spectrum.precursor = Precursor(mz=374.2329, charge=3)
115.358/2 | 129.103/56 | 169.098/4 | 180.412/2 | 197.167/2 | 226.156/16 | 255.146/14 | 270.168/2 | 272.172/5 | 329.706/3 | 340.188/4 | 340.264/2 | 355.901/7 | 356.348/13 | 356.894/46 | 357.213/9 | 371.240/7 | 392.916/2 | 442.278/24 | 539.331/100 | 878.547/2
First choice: KIDPKPAVPR
Confidence in the match: confident, 99%
Mods: none | Precursor error: +0.4 ppm | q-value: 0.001 | Source protein: RRM domain-containing protein (A0A913YGR6) | Protein positions: 83-92 | Taxon: Exaiptasia diaphana | Stretches of unproven order: K1-D3, P4-K5, P9-R10
Fragment matches:
115.358/2 = unassigned | 129.103/56 = unassigned | 169.098/4 = PA internal | 180.412/2 = unassigned | 197.167/2 = unassigned | 226.156/16 = PK internal | 255.146/14 = y2-NH3 | 270.168/2 = y5(2+) | 272.172/5 = y2 | 329.706/3 = unassigned | 340.188/4 = b3-NH3 | 340.264/2 = unassigned | 355.901/7 = unassigned | 356.348/13 = unassigned | 356.894/46 = unassigned | 357.213/9 = b3 | 371.240/7 = y3 | 392.916/2 = unassigned | 442.278/24 = y4 | 539.331/100 = y5 | 878.547/2 = unassigned

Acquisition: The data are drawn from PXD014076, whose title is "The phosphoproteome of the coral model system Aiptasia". Species sampled: Exaiptasia diaphana. Recorded for this sample: material: whole anemones; extract: TiO2 phosphopeptide enrichment after high pH fractionation. Proteolysis was carried out with trypsin. These are deconvoluted peaks, so an ion of higher charge, the precursor included, can appear at its 1+ m/z.